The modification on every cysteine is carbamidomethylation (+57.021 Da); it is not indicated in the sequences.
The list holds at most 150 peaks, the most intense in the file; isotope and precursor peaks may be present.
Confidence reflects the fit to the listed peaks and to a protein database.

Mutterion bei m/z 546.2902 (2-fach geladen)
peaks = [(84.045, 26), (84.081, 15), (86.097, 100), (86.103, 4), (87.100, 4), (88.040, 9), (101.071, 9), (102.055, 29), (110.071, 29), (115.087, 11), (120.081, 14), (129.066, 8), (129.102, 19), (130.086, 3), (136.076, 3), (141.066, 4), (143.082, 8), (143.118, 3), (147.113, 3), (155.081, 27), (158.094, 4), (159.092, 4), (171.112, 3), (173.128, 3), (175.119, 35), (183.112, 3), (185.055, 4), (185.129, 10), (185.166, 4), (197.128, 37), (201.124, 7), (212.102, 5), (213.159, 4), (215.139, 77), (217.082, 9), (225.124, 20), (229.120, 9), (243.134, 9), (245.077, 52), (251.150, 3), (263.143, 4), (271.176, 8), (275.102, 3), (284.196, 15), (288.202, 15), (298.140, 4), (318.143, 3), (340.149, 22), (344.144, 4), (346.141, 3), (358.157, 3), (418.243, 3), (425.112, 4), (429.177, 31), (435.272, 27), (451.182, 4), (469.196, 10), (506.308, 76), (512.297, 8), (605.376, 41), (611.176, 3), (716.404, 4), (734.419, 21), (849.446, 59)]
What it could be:
1. ELDEVAFLR - 99%
PTMs: none; Calculated mass: 1090.5659 Da; Error: -0.0 ppm; Bonds covered: 7 of 8; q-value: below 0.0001; Measured neutral mass: 1090.566 Da
What each peak is: 175.119 y1+ | 288.202 y2+ | 435.272 y3+ | 506.308 y4+ | 605.376 y5+ | 734.419 y6+ | 849.446 y7+ | 243.134 b2+ | 358.157 b3+ | 158.094 y1-NH3+ | 271.176 y2-NH3+ | 418.243 y3-NH3+ | 716.404 y6-H2O+ | 225.124 b2-H2O+ | 340.149 b3-H2O+ | 469.196 b4-H2O+ | 102.055 a1+ | 215.139 a2+ | 143.118 internal VA-CO | 171.112 internal VA | 201.124 internal LD-CO | 217.082 internal DE-CO | 229.120 internal LD | 245.077 internal DE | 344.144 internal DEV | 84.045 imm. E-H2O | 86.097 imm. L/I | 88.040 imm. D | 120.081 imm. F | 87.100 imm. L/I M+1

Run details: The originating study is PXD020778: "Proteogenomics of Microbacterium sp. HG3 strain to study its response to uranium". Material from Microbacterium sp. was analysed. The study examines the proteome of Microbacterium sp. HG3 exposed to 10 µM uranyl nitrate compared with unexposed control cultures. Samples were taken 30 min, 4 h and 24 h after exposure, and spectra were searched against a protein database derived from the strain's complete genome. Sample details: strain: HG3. The protease here was trypsin. Tandem mass spectra were obtained on Q Exactive HF.